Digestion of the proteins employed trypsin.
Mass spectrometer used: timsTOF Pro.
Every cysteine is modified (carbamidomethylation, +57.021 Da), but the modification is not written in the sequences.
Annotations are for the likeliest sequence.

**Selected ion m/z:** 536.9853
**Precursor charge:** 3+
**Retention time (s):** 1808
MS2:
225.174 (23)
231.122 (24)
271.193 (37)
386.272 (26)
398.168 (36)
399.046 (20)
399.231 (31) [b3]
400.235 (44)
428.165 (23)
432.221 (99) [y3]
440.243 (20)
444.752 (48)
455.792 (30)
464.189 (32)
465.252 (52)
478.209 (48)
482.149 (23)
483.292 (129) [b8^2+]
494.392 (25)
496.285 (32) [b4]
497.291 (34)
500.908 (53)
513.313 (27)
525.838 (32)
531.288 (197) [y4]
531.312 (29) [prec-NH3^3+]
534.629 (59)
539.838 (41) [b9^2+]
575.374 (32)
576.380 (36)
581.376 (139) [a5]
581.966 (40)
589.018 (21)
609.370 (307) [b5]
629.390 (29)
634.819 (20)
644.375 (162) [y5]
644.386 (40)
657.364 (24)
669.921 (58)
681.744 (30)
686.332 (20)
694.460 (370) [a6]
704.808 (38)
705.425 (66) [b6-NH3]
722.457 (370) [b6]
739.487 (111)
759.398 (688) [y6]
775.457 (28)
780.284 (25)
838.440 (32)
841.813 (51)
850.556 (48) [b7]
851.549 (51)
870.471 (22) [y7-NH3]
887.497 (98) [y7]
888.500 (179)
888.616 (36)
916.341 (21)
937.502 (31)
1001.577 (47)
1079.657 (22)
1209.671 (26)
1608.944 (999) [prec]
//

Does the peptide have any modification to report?
No, nothing to report.

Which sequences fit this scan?
RLEPLIKDIVEQR
Confidence in the match: secure